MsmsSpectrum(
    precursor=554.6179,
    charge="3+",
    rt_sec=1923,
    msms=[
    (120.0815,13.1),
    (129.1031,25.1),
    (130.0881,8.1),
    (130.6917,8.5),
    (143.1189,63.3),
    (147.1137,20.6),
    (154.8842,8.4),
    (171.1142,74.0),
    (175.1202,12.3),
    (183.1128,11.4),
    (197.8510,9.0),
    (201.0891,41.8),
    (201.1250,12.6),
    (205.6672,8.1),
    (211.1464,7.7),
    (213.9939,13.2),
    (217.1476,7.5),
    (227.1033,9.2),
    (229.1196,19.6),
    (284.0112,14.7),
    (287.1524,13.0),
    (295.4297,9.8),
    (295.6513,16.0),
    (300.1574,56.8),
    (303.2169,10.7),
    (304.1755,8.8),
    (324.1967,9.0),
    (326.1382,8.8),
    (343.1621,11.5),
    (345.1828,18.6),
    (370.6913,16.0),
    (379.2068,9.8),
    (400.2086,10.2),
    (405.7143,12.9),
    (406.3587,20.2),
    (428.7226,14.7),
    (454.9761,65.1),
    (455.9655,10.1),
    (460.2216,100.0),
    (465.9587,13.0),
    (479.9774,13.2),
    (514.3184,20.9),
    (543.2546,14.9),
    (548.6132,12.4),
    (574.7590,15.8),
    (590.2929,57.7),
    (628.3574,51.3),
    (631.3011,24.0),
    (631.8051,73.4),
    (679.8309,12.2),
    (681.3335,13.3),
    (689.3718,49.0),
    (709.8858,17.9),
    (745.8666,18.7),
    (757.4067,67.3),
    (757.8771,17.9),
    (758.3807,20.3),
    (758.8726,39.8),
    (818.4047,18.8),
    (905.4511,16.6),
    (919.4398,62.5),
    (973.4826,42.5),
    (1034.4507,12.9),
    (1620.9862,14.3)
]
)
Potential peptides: {"FRPLNESEVN(deam)RGDK": "99%"}
PTMs: deamidation on N10
Molecular formula: C70H112N22O25
Error: +9.0 ppm
Explained intensity: 38%
Neutral mass: 1660.832 Da
Order not shown by the fragments: N10-D13
Peak labels:
ion	m/z
y1 +K	147.1137
y5	590.2929
y5++	295.6513
y6 +V	689.3718
y6++	345.1828
y7 +E	818.4047
y8 +S	905.4511
y10++ +NE	574.7590
y11++ +L	631.3011
y12++ +P	679.8309
y13++ +R	757.8771
b2 +FR	304.1755
b4 +PL	514.3184
b5 +N	628.3574
b6 +E	757.4067
b6++	379.2068
b8 +SE	973.4826
b13++	758.3807
y1-H2O	129.1031
y1-NH3	130.0881
b2-NH3	287.1524
b6-NH3++	370.6913
prec-H2O+++	548.6132
imm(F)	120.0815

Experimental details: Organism of origin: Homo sapiens. Protein cleavage by trypsin. For these spectra the fragmentation method was HCD.